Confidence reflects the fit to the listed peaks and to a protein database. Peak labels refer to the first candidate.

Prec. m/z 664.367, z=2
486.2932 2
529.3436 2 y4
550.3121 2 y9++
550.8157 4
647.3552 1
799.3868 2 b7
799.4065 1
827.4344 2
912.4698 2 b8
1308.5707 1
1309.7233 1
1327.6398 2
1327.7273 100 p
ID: IDEIRGDILQR
Est. probability: 80%
Neutral mass: 1326.719 Da

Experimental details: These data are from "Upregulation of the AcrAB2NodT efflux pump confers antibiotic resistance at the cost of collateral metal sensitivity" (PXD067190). Taxonomy: Caulobacter vibrioides. The study asks what physiological cost comes from constitutive upregulation of the AcrAB2NodT efflux pump in a Caulobacter vibrioides tipR deletion mutant, which is sensitive to copper and other transition metals. Whole-cell proteomes of exponential-phase cultures, treated with copper for one hour, were analysed by LC-MS/MS. Recorded for this sample: material: whole cells (total protein fraction). Digestion of the proteins employed trypsin. Mass spectrometer: timsTOF Pro.